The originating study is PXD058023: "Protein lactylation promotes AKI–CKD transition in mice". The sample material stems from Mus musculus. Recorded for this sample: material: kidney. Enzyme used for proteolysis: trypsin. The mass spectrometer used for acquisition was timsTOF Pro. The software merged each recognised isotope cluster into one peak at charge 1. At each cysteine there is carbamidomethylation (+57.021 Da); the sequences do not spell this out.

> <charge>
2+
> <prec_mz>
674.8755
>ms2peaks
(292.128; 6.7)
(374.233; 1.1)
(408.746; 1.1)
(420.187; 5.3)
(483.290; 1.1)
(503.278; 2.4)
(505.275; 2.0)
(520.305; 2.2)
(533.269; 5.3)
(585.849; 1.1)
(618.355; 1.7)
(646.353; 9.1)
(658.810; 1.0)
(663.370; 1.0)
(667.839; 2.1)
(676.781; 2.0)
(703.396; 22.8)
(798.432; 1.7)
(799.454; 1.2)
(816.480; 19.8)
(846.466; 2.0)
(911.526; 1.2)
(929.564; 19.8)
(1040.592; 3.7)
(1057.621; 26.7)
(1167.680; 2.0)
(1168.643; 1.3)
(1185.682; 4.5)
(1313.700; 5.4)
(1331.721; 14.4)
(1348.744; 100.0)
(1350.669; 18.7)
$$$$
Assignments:
- y4, 503.278
- y5 +K(lac), 703.396
- y6 +I, 816.480
- y6 2+, 408.746
- y7 +L, 929.564
- y8 +Q, 1057.621
- y9 +Q, 1185.682
- b2 +YQ, 292.128
- b3 +Q, 420.187
- b4 +L, 533.269
- b5 +I, 646.353
- b6 +K(lac), 846.466
- y6-NH3, 799.454
- y8-NH3, 1040.592
- y8-H2O 2+, 520.305
- y9-NH3, 1168.643
- a4, 505.275
- a5, 618.355
- parent, 1348.744
- int QQLI, 483.290
Proposed sequence: YQQLIK(lac)ENLK
Confidence: 90%
Modifications: lactylation on K6 | Chemical formula: C61H101N15O19 | Error: -2.5 ppm | Share of listed intensity explained: 82% | Backbone bonds with an ion: 6 of 9 | From protein: Methylmalonate-semialdehyde/malonate-semialdehyde dehydrogenase [acylating], mitochondrial (Aldh6a1, Q9EQ20) | Protein's organism: Mus musculus | Neutral mass: 1347.736 Da